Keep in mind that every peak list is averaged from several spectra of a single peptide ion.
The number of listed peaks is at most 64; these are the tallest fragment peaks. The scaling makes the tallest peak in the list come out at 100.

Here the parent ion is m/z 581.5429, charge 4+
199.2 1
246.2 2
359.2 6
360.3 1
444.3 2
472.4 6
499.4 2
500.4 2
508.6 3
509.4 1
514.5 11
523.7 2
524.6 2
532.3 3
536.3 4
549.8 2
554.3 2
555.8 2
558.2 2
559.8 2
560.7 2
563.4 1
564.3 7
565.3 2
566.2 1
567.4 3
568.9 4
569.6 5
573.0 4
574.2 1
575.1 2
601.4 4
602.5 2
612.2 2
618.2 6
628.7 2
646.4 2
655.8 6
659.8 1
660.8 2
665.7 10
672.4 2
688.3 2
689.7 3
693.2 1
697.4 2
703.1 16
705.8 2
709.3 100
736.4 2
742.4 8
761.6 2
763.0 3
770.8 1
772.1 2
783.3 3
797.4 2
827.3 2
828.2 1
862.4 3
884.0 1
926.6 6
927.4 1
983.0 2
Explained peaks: 246.2: y2 +AR, 359.2: y3 +I, 472.4: y4 +I, 601.4: y5 +E, 665.7: y17^3, 709.3: y18^3 +M, 742.4: y19^3 +V, 783.3: b7, 797.4: b14^2, 926.6: b16^2 +EE, 703.1: y18-H2O^3, 514.5: y9^2 or y13^3, 360.3: y3 13C, 602.5: y5 13C
Leading candidate: VVMSNHDFHKTPEAEEIIAR (prob. 0.99)
Modifications: none
Share of listed intensity explained: 60%
Cleavages seen: 9 of 19
From protein: 3-dehydroquinate dehydratase (aroD, P05194)
Residues: 138-157
Protein's organism: Escherichia coli

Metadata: The sample was taken from Escherichia coli. Fragmentation type: CID. Expect fragment mass errors of up to 0.5 m/z.